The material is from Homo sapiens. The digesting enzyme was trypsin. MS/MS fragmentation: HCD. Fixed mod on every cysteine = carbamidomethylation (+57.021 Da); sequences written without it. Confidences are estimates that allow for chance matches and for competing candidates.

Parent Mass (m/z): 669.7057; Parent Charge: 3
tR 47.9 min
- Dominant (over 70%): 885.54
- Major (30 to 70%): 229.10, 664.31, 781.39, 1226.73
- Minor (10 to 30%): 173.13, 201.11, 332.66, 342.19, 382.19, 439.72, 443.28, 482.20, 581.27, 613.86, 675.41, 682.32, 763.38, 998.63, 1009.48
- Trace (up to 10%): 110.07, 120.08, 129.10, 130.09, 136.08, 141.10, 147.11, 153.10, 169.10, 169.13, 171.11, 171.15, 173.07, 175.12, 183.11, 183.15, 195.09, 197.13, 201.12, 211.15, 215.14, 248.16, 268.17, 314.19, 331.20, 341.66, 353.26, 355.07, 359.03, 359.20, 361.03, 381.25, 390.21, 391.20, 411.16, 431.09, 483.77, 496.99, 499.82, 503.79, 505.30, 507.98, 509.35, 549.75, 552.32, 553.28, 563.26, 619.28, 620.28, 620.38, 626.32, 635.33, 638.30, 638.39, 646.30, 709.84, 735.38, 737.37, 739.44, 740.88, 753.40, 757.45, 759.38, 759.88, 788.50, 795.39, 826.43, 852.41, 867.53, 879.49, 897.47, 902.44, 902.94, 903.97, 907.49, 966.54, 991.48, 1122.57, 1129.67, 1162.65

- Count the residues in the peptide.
  It contains 19 residues.

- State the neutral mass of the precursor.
  Computed: 2006.095 Da. Method: (m/z − 1.00728) × 3.

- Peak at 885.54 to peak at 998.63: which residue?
  The observed gap, 113.09, agrees with the residue mass of leucine or isoleucine (L/I), 113.08.

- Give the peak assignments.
  110.07 = imm. H | 129.10 = y1-H2O | 130.09 = y1-NH3 | 147.11 = y1 | 169.13 = internal VP-CO | 171.11 = internal AV | 173.13 = internal VT-CO | 183.11 = internal VT-H2O | 183.15 = internal IP-CO | 195.09 = b2 | 197.13 = internal VP | 201.11 = internal PM-CO | 201.12 = internal VT | 211.15 = internal IP | 229.10 = internal PM | 248.16 = y2 | 268.17 = internal PLG | 332.66 = b7-H2O²⁺ | 341.66 = b7²⁺ | 342.19 = internal PMI | 359.20 = y3-H2O | 381.25 = internal IPLG | 382.19 = b8-H2O²⁺ | 391.20 = b8²⁺ | 411.16 = b4 | 439.72 = b9²⁺ | 443.28 = y8²⁺ | 482.20 = b5 | 499.82 = y9²⁺ | 505.30 = y4 | 509.35 = internal PLGLK | 553.28 = a6 | 563.26 = b6-H2O | 581.27 = b6 | 613.86 = y11²⁺ | 638.39 = internal PLGLKE | 664.31 = b7-H2O | 675.41 = y6 | 682.32 = b7 | 763.38 = b8-H2O | 781.39 = b8 | 788.50 = y7 | 867.53 = y8-H2O | 885.54 = y8 | 991.48 = b10-H2O | 998.63 = y9 | 1009.48 = b10 | 1122.57 = b11 | 1129.67 = y10 | 1226.73 = y11

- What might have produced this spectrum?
  HGSEAVTVPMIPLGLKETK (99%)

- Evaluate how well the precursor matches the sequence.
  m/z calculated: 669.7030. Resulting error: +4.1 ppm.

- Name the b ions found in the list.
  b2, b4, b5, b6, b7, b8, b9, b10 and b11.